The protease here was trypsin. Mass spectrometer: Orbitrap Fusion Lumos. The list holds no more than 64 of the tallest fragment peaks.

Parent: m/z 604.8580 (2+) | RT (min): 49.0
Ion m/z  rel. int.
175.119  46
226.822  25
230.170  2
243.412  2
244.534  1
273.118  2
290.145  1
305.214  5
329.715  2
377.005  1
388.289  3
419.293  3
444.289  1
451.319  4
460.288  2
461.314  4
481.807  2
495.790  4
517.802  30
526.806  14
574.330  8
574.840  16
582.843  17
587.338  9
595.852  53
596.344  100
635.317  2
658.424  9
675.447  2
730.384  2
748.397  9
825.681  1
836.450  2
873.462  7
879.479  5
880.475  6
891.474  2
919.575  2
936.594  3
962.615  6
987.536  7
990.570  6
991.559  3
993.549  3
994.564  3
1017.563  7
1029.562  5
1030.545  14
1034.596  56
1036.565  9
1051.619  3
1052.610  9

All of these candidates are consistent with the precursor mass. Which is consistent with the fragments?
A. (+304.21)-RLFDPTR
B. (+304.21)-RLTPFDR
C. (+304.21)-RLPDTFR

B. Match counts for b and y ions: 6 for A, 10 for B and 6 for C.

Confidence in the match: 0.90
Fragment annotation: [(175.119, "y1 +R"), (290.145, "y2 +D"), (635.317, "y5 +TPF"), (748.397, "y6 +L"), (461.314, "b1 +(+304.21)-R"), (675.447, "b3 +LT"), (919.575, "b5 +PF"), (460.288, "b5^2"), (1034.596, "b6 +D"), (517.802, "b6^2"), (273.118, "y2-NH3"), (730.384, "y6-H2O"), (658.424, "b3-NH3"), (1017.563, "b6-NH3"), (595.852, "precursor-H2O^2"), (596.344, "precursor-NH3^2"), (305.214, "tag ion")]